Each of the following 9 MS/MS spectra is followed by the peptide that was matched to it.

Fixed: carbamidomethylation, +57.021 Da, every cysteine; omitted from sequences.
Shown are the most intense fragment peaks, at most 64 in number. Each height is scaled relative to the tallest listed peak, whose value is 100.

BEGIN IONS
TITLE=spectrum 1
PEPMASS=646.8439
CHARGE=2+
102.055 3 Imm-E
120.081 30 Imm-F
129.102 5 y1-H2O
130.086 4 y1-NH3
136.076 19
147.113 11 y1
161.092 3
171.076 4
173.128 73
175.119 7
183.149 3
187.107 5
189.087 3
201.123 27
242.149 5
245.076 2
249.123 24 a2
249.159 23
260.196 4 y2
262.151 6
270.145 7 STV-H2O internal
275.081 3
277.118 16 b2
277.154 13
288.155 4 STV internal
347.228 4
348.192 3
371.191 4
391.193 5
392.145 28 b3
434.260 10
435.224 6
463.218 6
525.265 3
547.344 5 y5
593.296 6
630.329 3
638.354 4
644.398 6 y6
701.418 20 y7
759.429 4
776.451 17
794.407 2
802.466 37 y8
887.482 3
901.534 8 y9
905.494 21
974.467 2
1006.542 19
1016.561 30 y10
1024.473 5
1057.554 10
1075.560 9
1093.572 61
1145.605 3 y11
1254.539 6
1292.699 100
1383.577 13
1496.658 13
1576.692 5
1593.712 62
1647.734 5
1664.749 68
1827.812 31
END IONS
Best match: FEDVTGPSTVIK (confidence 90%)
PTMs: none | Elemental formula: C58H93N13O20 | Backbone bonds with an ion: 9 of 11

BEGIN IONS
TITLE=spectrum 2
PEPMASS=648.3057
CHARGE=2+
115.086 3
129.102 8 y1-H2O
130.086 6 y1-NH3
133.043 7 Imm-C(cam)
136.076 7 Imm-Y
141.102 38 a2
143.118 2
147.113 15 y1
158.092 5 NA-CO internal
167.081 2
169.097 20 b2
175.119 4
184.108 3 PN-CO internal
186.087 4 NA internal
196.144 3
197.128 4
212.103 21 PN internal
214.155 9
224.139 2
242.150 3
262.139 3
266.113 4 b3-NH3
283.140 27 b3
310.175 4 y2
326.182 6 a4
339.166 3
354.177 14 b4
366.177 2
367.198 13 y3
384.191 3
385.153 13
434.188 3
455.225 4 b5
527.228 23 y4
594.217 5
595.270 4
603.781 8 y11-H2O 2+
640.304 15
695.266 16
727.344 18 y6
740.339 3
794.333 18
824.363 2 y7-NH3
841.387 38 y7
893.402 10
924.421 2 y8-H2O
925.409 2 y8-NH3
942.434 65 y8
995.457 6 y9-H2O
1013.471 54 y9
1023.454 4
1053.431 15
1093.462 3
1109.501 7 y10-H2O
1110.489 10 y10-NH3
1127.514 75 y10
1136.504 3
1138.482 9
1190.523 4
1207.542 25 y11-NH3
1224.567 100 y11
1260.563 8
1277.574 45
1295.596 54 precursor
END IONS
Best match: APNATNSLCGYK (confidence 99%)
PTMs: only the fixed ones | Elemental formula: C54H86N16O19S | Backbone bonds with an ion: 10 of 11

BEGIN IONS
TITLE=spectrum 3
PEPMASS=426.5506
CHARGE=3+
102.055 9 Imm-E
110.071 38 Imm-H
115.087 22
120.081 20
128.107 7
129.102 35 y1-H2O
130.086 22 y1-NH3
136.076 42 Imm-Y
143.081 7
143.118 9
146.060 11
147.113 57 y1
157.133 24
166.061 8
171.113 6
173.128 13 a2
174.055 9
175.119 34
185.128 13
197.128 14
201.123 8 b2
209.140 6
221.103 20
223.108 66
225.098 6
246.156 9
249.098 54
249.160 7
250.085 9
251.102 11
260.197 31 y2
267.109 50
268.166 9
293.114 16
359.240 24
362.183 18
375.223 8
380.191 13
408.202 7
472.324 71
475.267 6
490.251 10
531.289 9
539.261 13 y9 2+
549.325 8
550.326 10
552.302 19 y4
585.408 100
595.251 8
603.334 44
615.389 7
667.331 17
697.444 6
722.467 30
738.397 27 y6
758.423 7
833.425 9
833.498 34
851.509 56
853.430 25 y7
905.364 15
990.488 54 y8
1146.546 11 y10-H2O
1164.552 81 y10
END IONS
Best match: LSSHDSVYEIK (confidence 99%)
PTMs: none | Elemental formula: C56H88N14O20 | Backbone bonds with an ion: 8 of 10

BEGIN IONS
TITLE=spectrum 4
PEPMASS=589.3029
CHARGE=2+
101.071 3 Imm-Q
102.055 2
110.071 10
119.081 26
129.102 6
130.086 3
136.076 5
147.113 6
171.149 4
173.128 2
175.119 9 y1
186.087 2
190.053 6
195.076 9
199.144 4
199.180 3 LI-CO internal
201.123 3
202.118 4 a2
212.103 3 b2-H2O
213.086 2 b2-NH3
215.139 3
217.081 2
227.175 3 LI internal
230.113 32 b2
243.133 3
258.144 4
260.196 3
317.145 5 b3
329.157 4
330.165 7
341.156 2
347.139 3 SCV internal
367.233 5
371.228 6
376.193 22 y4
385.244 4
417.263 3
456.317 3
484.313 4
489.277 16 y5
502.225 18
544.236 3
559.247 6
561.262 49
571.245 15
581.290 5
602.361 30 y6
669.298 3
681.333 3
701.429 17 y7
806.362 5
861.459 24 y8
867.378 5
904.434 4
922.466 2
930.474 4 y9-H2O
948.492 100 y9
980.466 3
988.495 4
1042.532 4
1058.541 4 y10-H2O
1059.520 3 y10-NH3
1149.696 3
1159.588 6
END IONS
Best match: TQSCVLIGGSR (confidence 99%)
PTMs: only the fixed ones | Elemental formula: C47H84N16O17S | Backbone bonds with an ion: 7 of 10

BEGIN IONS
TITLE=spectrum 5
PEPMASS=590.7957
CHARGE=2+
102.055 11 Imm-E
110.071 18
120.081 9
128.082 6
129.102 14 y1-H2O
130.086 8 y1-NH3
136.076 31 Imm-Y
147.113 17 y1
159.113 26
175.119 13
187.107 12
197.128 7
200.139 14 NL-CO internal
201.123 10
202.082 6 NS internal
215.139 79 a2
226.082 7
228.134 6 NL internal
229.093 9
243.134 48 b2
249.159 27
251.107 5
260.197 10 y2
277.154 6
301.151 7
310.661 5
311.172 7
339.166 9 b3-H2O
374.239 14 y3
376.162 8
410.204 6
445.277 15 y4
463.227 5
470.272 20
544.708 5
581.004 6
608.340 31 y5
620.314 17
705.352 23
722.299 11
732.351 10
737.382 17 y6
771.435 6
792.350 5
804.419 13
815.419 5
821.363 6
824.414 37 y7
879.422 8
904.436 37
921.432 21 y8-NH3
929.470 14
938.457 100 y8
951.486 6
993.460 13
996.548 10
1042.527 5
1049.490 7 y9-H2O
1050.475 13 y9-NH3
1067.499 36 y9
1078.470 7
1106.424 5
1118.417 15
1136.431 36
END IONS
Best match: LENSEYANLK (confidence 99%)
PTMs: none | Elemental formula: C51H81N13O19 | Backbone bonds with an ion: 9 of 9 | Source protein: Nuclear pore complex protein Nup133b (NbNup133b, W6JJC4)

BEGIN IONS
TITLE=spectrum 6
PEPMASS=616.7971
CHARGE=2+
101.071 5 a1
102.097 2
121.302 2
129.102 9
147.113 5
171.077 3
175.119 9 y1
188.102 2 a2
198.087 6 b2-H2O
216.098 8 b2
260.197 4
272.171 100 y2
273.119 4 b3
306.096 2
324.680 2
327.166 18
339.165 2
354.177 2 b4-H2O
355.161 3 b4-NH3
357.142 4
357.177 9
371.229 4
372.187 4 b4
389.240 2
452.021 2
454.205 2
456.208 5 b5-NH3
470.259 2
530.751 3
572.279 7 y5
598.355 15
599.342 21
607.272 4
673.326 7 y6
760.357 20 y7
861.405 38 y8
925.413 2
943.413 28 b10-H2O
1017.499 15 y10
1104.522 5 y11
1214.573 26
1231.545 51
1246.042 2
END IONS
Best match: QSGVTSTGQDPR (confidence 99%)
PTMs: none | Elemental formula: C48H81N17O21 | Backbone bonds with an ion: 9 of 11 | Source protein: Flowering time control protein FPA (LOC104225743, A0A1U7WNT6)

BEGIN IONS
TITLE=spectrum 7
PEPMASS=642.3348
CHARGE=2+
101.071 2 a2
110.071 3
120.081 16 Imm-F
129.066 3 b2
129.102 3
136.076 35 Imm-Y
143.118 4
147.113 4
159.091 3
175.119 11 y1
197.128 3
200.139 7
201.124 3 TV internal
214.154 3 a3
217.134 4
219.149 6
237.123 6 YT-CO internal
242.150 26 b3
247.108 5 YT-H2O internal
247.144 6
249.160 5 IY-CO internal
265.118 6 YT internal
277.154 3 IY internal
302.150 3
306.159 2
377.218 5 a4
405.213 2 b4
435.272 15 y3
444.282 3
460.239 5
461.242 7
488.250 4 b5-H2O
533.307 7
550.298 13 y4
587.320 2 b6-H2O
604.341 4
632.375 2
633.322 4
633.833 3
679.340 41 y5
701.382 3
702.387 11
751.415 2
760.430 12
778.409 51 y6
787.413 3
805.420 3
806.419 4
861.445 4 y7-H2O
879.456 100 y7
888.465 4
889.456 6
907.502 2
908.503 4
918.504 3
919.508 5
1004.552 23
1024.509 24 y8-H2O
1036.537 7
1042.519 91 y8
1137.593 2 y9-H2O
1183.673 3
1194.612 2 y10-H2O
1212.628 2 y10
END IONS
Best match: AGIYTVEDFLR (confidence 99%)
PTMs: none | Elemental formula: C59H90N14O18 | Backbone bonds with an ion: 9 of 10 | Source protein: Calmodulin-binding protein 60 D (LOC107760446, A0A1S3X1W4)

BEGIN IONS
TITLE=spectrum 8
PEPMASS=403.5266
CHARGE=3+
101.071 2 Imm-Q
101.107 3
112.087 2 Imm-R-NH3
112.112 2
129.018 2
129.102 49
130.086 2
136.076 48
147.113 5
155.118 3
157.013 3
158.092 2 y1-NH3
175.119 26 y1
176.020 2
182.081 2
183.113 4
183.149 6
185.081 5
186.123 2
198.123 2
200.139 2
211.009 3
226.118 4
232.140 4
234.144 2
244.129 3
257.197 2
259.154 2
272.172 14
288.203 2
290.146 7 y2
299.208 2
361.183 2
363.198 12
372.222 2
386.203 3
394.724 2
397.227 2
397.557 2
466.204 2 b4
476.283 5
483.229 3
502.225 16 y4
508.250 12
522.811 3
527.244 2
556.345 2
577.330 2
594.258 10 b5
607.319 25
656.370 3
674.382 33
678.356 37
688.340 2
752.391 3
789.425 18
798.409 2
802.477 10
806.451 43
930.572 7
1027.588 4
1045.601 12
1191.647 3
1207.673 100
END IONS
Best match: EHAQQLPDDR (confidence 90%)
PTMs: none | Elemental formula: C49H77N17O19 | Backbone bonds with an ion: 5 of 9 | Source protein: Nuclear pore complex protein (NbNup107a, W6JJD8)

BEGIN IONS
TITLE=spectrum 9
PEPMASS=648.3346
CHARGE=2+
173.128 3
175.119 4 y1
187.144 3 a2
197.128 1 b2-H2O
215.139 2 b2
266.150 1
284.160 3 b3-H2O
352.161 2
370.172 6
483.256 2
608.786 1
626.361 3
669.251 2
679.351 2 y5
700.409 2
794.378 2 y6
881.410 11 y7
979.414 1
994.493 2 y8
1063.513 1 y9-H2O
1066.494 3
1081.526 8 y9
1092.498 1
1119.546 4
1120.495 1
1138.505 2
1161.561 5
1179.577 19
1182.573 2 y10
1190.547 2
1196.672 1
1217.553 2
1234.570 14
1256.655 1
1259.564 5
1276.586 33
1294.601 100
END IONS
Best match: LTSISDNLNYR (confidence 99%)
PTMs: none | Elemental formula: C55H90N16O20 | Backbone bonds with an ion: 7 of 10

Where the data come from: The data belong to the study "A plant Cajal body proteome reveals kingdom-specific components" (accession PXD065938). The sample was taken from Nicotiana benthamiana. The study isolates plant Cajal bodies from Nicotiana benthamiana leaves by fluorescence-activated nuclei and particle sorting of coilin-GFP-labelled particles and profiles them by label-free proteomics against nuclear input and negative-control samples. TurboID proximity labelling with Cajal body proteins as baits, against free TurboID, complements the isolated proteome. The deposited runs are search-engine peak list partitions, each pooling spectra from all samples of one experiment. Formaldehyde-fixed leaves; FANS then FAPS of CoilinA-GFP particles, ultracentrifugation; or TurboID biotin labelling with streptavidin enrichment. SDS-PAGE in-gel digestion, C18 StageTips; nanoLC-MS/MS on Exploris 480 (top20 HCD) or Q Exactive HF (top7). Digested with trypsin. Note that fragments of known charge are reported as if singly charged.